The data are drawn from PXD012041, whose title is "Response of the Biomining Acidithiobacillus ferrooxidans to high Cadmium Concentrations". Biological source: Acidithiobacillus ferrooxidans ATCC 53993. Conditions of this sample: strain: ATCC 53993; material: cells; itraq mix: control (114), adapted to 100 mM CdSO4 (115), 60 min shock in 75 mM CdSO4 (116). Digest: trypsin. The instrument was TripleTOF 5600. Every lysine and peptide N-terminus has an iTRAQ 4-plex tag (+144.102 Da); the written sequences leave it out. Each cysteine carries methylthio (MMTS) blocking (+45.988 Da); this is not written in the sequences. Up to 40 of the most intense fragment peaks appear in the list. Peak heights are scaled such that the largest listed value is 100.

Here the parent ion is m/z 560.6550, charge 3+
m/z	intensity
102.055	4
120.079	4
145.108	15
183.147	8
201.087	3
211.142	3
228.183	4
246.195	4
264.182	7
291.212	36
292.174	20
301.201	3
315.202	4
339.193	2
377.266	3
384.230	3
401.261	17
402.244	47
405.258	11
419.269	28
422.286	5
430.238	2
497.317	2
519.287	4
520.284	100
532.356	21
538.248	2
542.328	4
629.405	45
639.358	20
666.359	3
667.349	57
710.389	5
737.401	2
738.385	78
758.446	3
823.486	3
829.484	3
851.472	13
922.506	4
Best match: FIDFALAEPIQK
Est. probability: 99%
Also possible: none
Modified residues: only the fixed ones
Molecular formula: C75[13C]6H126N16[15N]2O20
Theoretical neutral mass: 1678.9538 Da
Bond coverage: 11 of 11
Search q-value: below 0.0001
Source protein: ATP-dependent RNA helicase DeaD (deaD, A0A2W1K6B6)
Organism: Acidithiobacillus ferrooxidans
Order not shown by the fragments: none
Fragment matches: y1 = 291.212; y2 = 419.269; y3 = 532.356; y4 = 629.405; y4 2+ = 315.202; y5 = 758.446; y6 = 829.484; b1 = 292.174; b2 = 405.258; b3 = 520.284; b4 = 667.349; b5 = 738.385; b6 = 851.472; b7 = 922.506; y2-H2O = 401.261; y2-NH3 = 402.244; a1 = 264.182; a2 = 377.266; a4 = 639.358; a5 = 710.389; int PI-CO = 183.147; int AE = 201.087; int PI = 211.142; imm(E) = 102.055; imm(F) = 120.079; cleaved tag = 145.108